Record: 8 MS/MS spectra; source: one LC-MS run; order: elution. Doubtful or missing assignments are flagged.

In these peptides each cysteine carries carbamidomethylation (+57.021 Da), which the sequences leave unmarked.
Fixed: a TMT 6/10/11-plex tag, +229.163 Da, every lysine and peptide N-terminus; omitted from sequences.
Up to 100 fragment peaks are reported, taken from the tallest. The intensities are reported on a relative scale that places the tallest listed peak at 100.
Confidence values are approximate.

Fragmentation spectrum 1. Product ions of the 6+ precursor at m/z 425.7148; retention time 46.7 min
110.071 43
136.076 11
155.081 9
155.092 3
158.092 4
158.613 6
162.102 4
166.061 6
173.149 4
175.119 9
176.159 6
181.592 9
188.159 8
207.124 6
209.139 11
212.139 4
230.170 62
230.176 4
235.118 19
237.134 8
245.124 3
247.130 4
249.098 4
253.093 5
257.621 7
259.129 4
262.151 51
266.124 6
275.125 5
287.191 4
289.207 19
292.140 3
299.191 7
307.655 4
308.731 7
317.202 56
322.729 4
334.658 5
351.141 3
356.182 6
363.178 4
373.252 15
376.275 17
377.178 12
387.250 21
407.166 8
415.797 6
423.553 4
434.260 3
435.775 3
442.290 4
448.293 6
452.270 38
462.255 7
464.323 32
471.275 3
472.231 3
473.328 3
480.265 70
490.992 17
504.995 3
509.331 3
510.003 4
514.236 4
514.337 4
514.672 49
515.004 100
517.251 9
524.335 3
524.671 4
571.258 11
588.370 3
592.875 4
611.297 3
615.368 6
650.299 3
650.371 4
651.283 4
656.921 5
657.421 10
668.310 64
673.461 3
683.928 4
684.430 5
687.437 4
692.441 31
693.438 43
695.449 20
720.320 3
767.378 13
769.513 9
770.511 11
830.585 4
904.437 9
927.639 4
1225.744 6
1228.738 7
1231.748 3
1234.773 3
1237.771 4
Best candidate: SYLGPPHQGPPM[Oxidation]HHVPGHDSR as its M+1 isotope, 75% / SYLGPPHQGP[Oxidation]PMHHVPGHDSR as its M+1 isotope, 5% / SYLGPPHQGPP[Oxidation]MHHVPGHDSR as its M+1 isotope, 5%
Species: Sus scrofa
Labelled peaks (first sequence): immonium H (110.071) | immonium Y (136.076) | y1-NH3 (158.092) | y1 (175.119) | whole tag (230.170) | y2-NH3 (245.124) | y4++ (257.621) | y2 (262.151) | a1 (289.207) | internal PGH (292.140) | b1 (317.202) | y6++ (334.658) | internal PHQ (363.178) | y3 (377.178) | internal PGHD (407.166) | a2 (452.270) | b2-H2O (462.255) | b2 (480.265) | y4 (514.236) | internal PPHQG (517.251) | y5 (571.258) | y6-H2O (650.299) | b4 (650.371) | y6-NH3 (651.283) | y6 (668.310) | y7 (767.378) | y8 (904.437)

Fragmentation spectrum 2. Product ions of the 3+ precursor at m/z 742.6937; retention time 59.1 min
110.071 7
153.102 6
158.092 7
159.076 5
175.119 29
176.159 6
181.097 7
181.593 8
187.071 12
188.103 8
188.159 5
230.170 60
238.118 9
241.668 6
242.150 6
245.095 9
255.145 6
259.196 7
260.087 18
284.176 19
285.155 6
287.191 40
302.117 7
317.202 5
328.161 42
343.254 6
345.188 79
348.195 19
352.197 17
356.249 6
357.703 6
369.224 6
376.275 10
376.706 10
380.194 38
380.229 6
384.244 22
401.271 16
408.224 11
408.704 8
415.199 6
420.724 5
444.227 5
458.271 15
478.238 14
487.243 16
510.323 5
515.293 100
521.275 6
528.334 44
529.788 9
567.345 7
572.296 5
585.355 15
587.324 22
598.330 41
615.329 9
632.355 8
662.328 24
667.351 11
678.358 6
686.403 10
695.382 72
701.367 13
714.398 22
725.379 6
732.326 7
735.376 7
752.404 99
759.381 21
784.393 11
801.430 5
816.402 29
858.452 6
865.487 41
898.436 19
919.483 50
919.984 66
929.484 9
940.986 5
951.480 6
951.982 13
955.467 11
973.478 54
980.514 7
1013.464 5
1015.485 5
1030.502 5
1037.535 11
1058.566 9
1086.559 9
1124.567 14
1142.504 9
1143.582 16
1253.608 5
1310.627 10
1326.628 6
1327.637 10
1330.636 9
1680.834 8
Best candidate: no confident match

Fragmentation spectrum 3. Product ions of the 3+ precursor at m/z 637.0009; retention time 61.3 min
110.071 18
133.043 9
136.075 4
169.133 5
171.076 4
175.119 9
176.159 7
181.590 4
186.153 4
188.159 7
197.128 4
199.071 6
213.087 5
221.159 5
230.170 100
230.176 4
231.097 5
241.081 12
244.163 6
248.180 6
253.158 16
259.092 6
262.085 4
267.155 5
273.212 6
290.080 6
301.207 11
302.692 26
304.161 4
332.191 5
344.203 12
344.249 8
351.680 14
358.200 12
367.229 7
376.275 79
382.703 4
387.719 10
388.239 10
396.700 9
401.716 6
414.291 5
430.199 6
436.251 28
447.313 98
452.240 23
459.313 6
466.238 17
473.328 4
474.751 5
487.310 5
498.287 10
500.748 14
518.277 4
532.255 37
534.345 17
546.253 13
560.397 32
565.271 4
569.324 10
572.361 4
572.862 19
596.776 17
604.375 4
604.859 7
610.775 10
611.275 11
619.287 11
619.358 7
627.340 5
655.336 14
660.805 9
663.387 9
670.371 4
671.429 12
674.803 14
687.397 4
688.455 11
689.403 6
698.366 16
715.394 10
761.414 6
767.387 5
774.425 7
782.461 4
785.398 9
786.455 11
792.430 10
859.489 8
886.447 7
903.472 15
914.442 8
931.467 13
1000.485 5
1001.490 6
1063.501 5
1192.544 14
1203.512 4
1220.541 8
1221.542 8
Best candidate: REAESECEQLAK as its M+1 isotope, 99%
Modified residues: only the fixed ones
Chemical formula: C73[13C]8H136N20[15N]2O28S
Species: Sus scrofa
Order not shown by the fragments: R1-E4
Labelled peaks: immonium C(cam) (133.043) | whole tag (230.170) | b4++ (358.200) | y1 (376.275) | b5++ (401.716) | y2 (447.313) | b6++ (466.238) | b2-NH3 (498.287) | b7++ (546.253) | y3 (560.397) | b3-NH3 (569.324) | b8++ (610.775) | b8++ 13C (611.275) | y4-NH3 (671.429) | b9++ (674.803) | a4 (687.397) | y4 (688.455) | b4-NH3 (698.366) | b4 (715.394) | b5-NH3 (785.398) | a6 (903.472) | b6-NH3 (914.442) | b6 (931.467) | a8 (1192.544) | b8-NH3 (1203.512) | b8 (1220.541) | b8 13C (1221.542)

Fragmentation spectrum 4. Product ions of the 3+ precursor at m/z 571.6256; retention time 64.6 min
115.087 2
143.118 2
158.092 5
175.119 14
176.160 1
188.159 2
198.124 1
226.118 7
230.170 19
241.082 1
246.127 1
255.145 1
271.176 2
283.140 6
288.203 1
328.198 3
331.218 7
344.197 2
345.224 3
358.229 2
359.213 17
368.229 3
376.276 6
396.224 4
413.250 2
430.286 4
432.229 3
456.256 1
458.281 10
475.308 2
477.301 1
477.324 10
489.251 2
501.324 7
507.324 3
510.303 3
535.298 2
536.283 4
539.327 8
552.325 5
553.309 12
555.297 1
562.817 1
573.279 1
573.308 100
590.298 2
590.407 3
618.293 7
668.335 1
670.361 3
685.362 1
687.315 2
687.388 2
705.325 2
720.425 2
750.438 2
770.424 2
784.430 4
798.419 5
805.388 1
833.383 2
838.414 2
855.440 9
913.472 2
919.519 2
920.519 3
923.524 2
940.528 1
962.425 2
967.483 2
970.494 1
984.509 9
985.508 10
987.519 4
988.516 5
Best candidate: SDGESQECITK as its M+1 isotope, 90%
Modified residues: only the fixed ones
Chemical formula: C64[13C]8H120N16[15N]2O27S
Order not shown by the fragments: S1-D2
Labelled peaks: whole tag (230.170) | y1 (376.276) | b2 (432.229) | y2 (477.324) | b3 (489.251) | a4 (590.298) | y3 (590.407) | b4 (618.293) | b5-H2O (687.315) | b5 (705.325) | y4 (750.438) | a6 (805.388) | b6 (833.383) | b7 (962.425)

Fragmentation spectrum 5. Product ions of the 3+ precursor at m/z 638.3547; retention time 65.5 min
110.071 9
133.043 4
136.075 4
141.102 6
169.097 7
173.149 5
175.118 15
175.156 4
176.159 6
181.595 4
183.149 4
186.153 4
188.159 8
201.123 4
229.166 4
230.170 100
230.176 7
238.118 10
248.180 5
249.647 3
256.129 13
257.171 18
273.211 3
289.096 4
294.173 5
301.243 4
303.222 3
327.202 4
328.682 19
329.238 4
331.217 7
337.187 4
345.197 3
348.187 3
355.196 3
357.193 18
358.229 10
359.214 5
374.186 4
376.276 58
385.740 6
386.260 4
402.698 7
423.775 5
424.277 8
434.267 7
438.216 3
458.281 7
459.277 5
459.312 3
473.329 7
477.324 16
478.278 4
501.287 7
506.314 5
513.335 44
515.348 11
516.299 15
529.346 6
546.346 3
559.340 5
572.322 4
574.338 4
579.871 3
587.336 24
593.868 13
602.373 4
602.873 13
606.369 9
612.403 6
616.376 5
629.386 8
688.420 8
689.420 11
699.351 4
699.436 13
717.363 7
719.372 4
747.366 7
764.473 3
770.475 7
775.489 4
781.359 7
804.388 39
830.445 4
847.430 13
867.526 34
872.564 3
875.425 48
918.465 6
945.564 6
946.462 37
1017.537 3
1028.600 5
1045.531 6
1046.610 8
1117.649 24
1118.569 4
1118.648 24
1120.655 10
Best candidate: QTGACGAAVPASVHK as its M+1 isotope, 99%
Modified residues: only the fixed ones
Chemical formula: C76[13C]8H140N22[15N]2O24S
Species: Sus scrofa
Order not shown by the fragments: none
Labelled peaks: immonium H (110.071) | immonium C(cam) (133.043) | whole tag (230.170) | internal PAS-H2O (238.118) | internal PAS (256.129) | y2++ (257.171) | internal GAC (289.096) | internal VPAS (355.196) | b1 (358.229) | y1 (376.276) | y5++ (385.740) | y6++ (434.267) | b2 (459.277) | y2 (513.335) | b3 (516.299) | a4 (559.340) | y10-H2O++ (574.338) | b4 (587.336) | y3 (612.403) | y4 (699.436) | a5 (719.372) | b5 (747.366) | y5 (770.475) | b6 (804.388) | a7 (847.430) | y6 (867.526) | b7 (875.425) | a8 (918.465) | b8 (946.462) | a9 (1017.537) | b9 (1045.531)

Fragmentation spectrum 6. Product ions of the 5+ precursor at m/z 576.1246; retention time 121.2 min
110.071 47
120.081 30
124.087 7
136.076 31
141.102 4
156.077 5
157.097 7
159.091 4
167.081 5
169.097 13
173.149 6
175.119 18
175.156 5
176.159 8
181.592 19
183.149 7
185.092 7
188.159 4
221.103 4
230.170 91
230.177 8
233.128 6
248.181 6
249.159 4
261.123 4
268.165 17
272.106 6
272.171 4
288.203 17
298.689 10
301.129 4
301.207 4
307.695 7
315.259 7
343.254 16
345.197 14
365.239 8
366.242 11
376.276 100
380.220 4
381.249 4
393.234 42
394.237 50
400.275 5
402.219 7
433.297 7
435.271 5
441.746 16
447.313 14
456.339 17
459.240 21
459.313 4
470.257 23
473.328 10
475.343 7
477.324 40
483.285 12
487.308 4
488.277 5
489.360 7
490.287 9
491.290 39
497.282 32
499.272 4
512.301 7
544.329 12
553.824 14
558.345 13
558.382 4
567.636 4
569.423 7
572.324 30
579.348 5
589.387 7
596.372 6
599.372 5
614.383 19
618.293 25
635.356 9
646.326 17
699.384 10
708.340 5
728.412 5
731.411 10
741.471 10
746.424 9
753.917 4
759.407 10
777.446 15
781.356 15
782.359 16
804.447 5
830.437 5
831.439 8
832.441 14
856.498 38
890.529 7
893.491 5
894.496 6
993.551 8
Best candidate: LLLGDDHLYQHPSPAVLYHTK as its M+1 isotope, 99%
Modified residues: only the fixed ones
Chemical formula: C128[13C]8H209N31[15N]2O35
Order not shown by the fragments: G4-D5, H11-S13, P14-V16
Labelled peaks: immonium H (110.071) | immonium Y (136.076) | whole tag (230.170) | internal PAV (268.165) | y3-H2O++ (298.689) | y3++ (307.695) | a1 (315.259) | b1 (343.254) | y1 (376.276) | y4-H2O++ (380.220) | internal PAVL (381.249) | b2 (456.339) | y2-H2O (459.313) | y2 (477.324) | b7-H2O++ (488.277) | b7++ (497.282) | b8++ (553.824) | b3 (569.423) | p-H2O^5 (572.324) | y8++ (579.348) | y3-H2O (596.372) | y3 (614.383) | b9++ (635.356) | b10++ (699.384) | y11-NH3++ (731.411) | b5 (741.471) | b11-NH3++ (759.407) | y4 (777.446) | b6 (856.498) | y5 (890.529) | b7 (993.551)

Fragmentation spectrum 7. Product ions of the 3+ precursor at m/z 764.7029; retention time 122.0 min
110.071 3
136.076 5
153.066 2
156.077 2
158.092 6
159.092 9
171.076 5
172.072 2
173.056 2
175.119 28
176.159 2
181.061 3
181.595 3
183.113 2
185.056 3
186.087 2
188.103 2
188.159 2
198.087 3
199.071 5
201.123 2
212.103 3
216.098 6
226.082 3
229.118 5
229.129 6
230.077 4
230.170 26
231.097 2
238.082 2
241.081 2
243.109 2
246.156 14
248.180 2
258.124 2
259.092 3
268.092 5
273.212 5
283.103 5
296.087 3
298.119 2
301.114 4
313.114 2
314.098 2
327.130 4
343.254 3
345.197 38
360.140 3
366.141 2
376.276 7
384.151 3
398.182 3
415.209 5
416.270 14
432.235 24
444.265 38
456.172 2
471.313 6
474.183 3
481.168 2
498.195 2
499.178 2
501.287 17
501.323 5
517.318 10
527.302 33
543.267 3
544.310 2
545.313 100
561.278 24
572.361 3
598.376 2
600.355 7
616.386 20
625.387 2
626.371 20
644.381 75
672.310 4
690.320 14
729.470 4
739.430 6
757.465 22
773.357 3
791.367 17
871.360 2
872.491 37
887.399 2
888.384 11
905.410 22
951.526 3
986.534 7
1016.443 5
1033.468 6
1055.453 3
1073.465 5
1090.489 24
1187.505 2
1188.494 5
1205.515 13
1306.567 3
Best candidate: DVTVLDNTN[Deamidated]GQNTEEWAR, 90%
Modified residues: deamidation on N9
Chemical formula: C93[13C]4H151N26[15N]O37
Order not shown by the fragments: none
Labelled peaks: y1-NH3 (158.092) | immonium W (159.092) | internal N[Deamidated]G (173.056) | y1 (175.119) | internal VT-H2O (183.113) | internal GQ (186.087) | internal NT-CO (188.103) | internal NT-H2O (198.087) | internal VT (201.123) | internal NT (216.098) | internal LD (229.118) | y2-NH3 (229.129) | internal DN (230.077) | whole tag (230.170) | internal TE (231.097) | internal EE-H2O (241.081) | internal QN (243.109) | y2 (246.156) | internal WA (258.124) | internal EE (259.092) | internal N[Deamidated]GQ (301.114) | b1 (345.197) | internal TEE (360.140) | y3-NH3 (415.209) | a2 (416.270) | y3 (432.235) | b2 (444.265) | internal NTEE (474.183) | a3 (517.318) | b3-H2O (527.302) | y4-H2O (543.267) | b3 (545.313) | y4 (561.278) | a4 (616.386) | b4-H2O (626.371) | b4 (644.381) | y5-H2O (672.310) | y5 (690.320) | a5 (729.470) | b5 (757.465) | y6-H2O (773.357) | y6 (791.367) | b6 (872.491) | y7-H2O (887.399) | y7-NH3 (888.384) | y7 (905.410) | b7 (986.534) | y8-NH3 (1016.443) | y8 (1033.468) | y9-NH3 (1073.465) | y9 (1090.489) | y10-H2O (1187.505) | y10-NH3 (1188.494) | y10 (1205.515) | y11 (1306.567)

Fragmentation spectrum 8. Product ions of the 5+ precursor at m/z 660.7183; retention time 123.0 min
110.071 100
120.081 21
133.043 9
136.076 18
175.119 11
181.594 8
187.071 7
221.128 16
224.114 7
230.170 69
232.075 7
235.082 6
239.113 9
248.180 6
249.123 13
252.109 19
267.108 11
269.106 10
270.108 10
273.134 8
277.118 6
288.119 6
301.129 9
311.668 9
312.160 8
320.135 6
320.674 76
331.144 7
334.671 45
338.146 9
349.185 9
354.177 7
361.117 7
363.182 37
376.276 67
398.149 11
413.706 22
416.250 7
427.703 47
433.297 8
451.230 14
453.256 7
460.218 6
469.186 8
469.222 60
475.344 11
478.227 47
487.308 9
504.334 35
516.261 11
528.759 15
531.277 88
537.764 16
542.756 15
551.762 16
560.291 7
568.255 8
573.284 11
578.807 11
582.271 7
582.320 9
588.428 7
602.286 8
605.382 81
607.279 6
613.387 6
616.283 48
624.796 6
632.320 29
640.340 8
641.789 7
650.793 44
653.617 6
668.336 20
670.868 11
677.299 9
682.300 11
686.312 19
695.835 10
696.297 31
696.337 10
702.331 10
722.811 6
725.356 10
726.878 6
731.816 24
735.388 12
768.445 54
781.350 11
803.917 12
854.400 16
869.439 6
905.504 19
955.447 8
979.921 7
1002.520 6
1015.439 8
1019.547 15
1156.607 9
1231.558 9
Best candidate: WDHGETFECAVMHEALHNHYTQK as its M+1 isotope, 99%
Modified residues: only the fixed ones
Chemical formula: C140[13C]8H214N38[15N]2O42S2
Order not shown by the fragments: none
Labelled peaks: immonium H (110.071) | immonium F (120.081) | immonium C(cam) (133.043) | immonium Y (136.076) | internal GE (187.071) | internal TF-CO (221.128) | internal HN-CO (224.114) | whole tag (230.170) | internal CA (232.075) | internal HE-CO (239.113) | internal TF (249.123) | internal HN (252.109) | internal HE (267.108) | internal MH (269.106) | internal GET-H2O (270.108) | internal HY-CO (273.134) | internal FE (277.118) | internal GET (288.119) | internal HY (301.129) | internal HEA-H2O (320.135) | internal CAV (331.144) | b3++ (334.671) | internal HEA (338.146) | b4-H2O++ (354.177) | internal ECA (361.117) | b4++ (363.182) | y1 (376.276) | internal MHE (398.149) | b1 (416.250) | b5++ (427.703) | internal HEAL (451.230) | y5++ (453.256) | internal MHEA (469.186) | b6-H2O++ (469.222) | b6++ (478.227) | y2-NH3 (487.308) | y2 (504.334) | b2 (531.277) | b7-H2O++ (542.756) | b7++ (551.762) | y7++ (578.807) | y3 (605.382) | b8-H2O++ (607.279) | b8++ (616.283) | a3 (640.340) | b14+++ (653.617) | b3 (668.336) | y9++ (670.868) | b15+++ (677.299) | b9++ (696.297) | b10-H2O++ (722.811) | b4 (725.356) | y10-NH3++ (726.878) | b10++ (731.816) | y10++ (735.388) | y4 (768.445) | b11++ (781.350) | y11++ (803.917) | b5 (854.400) | y12++ (869.439) | y5 (905.504) | b6 (955.447) | b14++ (979.921) | y6-NH3 (1002.520) | b15++ (1015.439) | y6 (1019.547) | y7 (1156.607) | b8 (1231.558)

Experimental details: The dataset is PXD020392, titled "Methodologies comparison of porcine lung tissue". Taxon: Sus scrofa domesticus. The study compares lung proteomes of control pigs and pigs that breathed hydrogen sulfide, using this as a test case for MS2, SPS-MS3 and real-time-search MS3 acquisition of TMT-labelled peptides. All conditions are pooled in one TMT 11-plex, so each run holds a mix of control and H2S samples and differs only in acquisition method. Lung proteins extracted by boiling in SDS/NP-40 lysis buffer, BCA and in-gel quantitation, TMT 11-plex labelling, peptide fractionation, Orbitrap LC-MS with MS2, SPS-MS3 or RTS-MS3 acquisition. Sample details: material: lung tissue; tmt mix: control and hydrogen sulfide inhalation lung samples; fraction: fraction 4. Cleaved with trypsin. These are HCD spectra acquired on Orbitrap Fusion Lumos.